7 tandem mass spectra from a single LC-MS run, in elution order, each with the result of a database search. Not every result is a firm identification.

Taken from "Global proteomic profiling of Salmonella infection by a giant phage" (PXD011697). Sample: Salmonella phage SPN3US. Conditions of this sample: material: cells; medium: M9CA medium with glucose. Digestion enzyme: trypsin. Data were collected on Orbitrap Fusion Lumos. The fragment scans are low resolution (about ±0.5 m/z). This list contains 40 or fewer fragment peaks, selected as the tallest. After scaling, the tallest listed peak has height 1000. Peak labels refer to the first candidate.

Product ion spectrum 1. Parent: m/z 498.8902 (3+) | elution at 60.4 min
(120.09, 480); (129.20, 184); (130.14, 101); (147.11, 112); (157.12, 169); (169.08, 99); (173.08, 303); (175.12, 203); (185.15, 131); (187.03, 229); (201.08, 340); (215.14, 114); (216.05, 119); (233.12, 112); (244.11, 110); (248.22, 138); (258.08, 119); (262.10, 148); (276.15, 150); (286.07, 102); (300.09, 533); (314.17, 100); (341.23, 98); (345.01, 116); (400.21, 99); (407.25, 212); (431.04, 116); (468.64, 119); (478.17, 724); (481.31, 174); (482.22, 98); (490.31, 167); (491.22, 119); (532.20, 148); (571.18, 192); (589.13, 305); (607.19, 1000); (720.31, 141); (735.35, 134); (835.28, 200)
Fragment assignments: [(175.12, "y1"), (276.15, "y2"), (407.25, "y3"), (478.17, "y4"), (607.19, "y5"), (720.31, "y6"), (835.28, "y7"), (185.15, "b2"), (300.09, "b3"), (431.04, "b4"), (532.20, "b5"), (589.13, "b6"), (258.08, "y2-H2O"), (571.18, "b6-H2O"), (157.12, "a2 or y1-H2O")]
Sequence: (ac)-AADMTGADIEAMTR, probability 90%
Backbone bonds with an ion: 12 of 13
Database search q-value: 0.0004

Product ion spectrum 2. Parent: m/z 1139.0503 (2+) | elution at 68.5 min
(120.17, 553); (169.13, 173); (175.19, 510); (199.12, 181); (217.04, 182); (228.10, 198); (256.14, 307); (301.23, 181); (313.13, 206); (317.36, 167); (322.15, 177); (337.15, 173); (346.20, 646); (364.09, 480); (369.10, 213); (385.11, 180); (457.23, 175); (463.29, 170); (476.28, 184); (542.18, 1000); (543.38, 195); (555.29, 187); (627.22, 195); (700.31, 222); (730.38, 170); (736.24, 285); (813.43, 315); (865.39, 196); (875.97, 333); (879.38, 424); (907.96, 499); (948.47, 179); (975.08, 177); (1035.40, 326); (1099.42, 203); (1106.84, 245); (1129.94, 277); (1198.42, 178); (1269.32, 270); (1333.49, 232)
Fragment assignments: [(175.19, "y1"), (542.18, "y6"), (736.24, "y7"), (865.39, "y8"), (1099.42, "y10"), (1333.49, "y12"), (879.38, "y16++"), (907.96, "y17++"), (217.04, "b2"), (364.09, "b3"), (463.29, "b4"), (228.10, "y2-H2O"), (948.47, "y18-H2O++"), (199.12, "b2-H2O"), (346.20, "b3-H2O"), (700.31, "b7-H2O"), (813.43, "b8-H2O"), (1129.94, "p-H2O++"), (120.17, "Imm-F"), (543.38, "y6 13C")]
Sequence: DTFVGPTLIAYSM(ox)EH(cam)PGAAAR, probability 75%; alternatively other, probability 25%

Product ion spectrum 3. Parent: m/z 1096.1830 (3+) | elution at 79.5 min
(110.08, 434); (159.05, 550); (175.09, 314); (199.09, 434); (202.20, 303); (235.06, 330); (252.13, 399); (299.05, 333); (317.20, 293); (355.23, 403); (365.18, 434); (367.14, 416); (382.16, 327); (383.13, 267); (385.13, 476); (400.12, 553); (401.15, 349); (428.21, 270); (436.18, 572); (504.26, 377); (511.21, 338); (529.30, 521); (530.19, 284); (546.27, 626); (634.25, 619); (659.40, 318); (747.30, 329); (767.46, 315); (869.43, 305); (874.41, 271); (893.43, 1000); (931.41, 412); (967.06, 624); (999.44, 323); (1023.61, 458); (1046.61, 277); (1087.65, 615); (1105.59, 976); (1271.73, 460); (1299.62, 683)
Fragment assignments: [(634.25, "y5"), (1046.61, "y9"), (999.44, "y18++"), (1271.73, "y22++"), (202.20, "b2"), (317.20, "b3"), (931.41, "b8"), (299.05, "b3-H2O"), (400.12, "b4-H2O"), (159.05, "Imm-W")]
Sequence: SNN(deam)TEPTWFPDSQTLAFTSDQAGRPQVYK, probability 60%; alternatively SN(deam)NTEPTWFPDSQTLAFTSDQAGRPQVYK, probability 20%; alternatively other, probability 20%

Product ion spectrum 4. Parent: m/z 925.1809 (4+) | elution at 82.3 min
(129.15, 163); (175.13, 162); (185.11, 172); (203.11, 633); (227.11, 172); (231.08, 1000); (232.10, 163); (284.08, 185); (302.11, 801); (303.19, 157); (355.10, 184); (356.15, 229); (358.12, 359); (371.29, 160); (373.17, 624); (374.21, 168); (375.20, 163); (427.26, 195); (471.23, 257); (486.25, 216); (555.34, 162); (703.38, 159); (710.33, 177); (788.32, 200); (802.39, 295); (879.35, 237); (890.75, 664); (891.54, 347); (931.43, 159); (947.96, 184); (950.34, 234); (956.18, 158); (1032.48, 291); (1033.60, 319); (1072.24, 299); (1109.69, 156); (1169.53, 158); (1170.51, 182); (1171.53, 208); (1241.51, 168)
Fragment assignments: [(175.13, "y1"), (375.20, "y3"), (703.38, "y6"), (802.39, "y7"), (931.43, "y8"), (1032.48, "y9"), (1169.53, "y10"), (890.75, "y16++"), (956.18, "y17++"), (1171.53, "y21++"), (1033.60, "y28+++"), (231.08, "b2"), (302.11, "b3"), (373.17, "b4"), (486.25, "b5"), (284.08, "b3-H2O"), (355.10, "b4-H2O"), (203.11, "a2"), (374.21, "b4 13C")]
Sequence: TEAAIDAADEKIEN(deam)GEEMPEEAIAHTEVAQESIR, probability 75%; alternatively other, probability 25%

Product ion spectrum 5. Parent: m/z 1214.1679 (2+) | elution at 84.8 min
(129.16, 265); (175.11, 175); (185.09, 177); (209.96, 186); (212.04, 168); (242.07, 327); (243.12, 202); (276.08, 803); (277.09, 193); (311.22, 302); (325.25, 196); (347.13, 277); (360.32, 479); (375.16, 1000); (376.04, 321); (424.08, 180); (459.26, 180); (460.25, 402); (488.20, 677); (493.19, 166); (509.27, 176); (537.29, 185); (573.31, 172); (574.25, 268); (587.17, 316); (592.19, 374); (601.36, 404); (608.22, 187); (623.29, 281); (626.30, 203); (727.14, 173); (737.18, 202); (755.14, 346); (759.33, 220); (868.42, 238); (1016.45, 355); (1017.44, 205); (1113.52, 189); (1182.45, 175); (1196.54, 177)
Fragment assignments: [(360.32, "y3"), (459.26, "y4"), (587.17, "y5"), (759.33, "y7"), (1016.45, "y10"), (276.08, "b2"), (375.16, "b3"), (488.20, "b4"), (601.36, "b5"), (1113.52, "b9"), (129.16, "y1-H2O"), (347.13, "a3"), (460.25, "a4"), (573.31, "a5"), (376.04, "b3 13C"), (1017.44, "y10 13C")]
Sequence: M(ox)QVILLDK(cam)VANLGSLGDQVNVK, probability 35%; alternatively other, probability 65%

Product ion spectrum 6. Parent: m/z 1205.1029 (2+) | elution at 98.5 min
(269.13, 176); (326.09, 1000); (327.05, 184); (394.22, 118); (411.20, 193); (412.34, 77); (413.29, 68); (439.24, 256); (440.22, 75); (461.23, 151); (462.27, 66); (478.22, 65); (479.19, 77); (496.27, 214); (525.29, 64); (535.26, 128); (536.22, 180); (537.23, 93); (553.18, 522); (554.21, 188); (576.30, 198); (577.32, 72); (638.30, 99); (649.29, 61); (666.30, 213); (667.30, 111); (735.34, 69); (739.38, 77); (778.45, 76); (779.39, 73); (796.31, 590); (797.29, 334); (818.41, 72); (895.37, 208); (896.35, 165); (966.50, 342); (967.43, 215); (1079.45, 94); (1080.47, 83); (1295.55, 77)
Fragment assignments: [(461.23, "y4"), (576.30, "y5"), (739.38, "y6"), (796.31, "y7"), (895.37, "y8"), (966.50, "y9"), (1079.45, "y10"), (1295.55, "y12"), (269.13, "b3"), (326.09, "b4"), (439.24, "b5"), (496.27, "b6"), (553.18, "b7"), (666.30, "b8"), (478.22, "b6-H2O"), (479.19, "b6-NH3"), (535.26, "b7-H2O"), (536.22, "b7-NH3"), (649.29, "b8-NH3"), (735.34, "b9-H2O"), (411.20, "a5"), (525.29, "a7"), (638.30, "a8"), (440.22, "b5 13C"), (554.21, "b7 13C"), (577.32, "y5 13C"), (667.30, "b8 13C"), (797.29, "y7 13C"), (967.43, "y9 13C")]
Sequence: (+26)-AGNGLGGLSTM(ox)LSEIAVGYDNSLK, probability 85%; alternatively other, probability 15%
Backbone bonds with an ion: 14 of 23
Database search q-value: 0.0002
Source protein: Uncharacterized protein (SPN3US_0022, G5DEB5)
Position in protein: 391-414
Organism: Salmonella phage

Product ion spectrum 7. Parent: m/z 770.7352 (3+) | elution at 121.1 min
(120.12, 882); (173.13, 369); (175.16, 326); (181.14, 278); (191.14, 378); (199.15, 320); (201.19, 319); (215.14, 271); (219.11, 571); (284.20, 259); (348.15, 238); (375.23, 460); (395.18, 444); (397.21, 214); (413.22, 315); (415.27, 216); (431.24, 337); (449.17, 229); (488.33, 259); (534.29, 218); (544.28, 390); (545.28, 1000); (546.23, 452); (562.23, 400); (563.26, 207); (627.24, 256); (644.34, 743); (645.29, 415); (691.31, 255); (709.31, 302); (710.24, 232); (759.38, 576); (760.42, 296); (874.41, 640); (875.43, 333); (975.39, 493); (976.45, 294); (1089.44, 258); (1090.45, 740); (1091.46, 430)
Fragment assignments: [(175.16, "y1"), (375.23, "y3"), (545.28, "y5"), (644.34, "y6"), (759.38, "y7"), (874.41, "y8"), (975.39, "y9"), (1090.45, "y10"), (219.11, "b2"), (348.15, "b3"), (449.17, "b4"), (562.23, "b5"), (709.31, "b6"), (627.24, "y6-NH3"), (691.31, "b6-H2O"), (191.14, "a2"), (534.29, "a5"), (488.33, "y4 or y9++"), (120.12, "Imm-F"), (546.23, "y5 13C"), (645.29, "y6 13C"), (760.42, "y7 13C"), (875.43, "y8 13C"), (976.45, "y9 13C"), (1091.46, "y10 13C")]
Sequence: FAETLFPTITVDTN(deam)DVGITVR, probability 95%
Backbone bonds with an ion: 13 of 20
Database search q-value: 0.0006
Source protein: Putative major capsid protein (SPN3US_0075, G5DEG8)
Position in protein: 158-178
Organism: Salmonella phage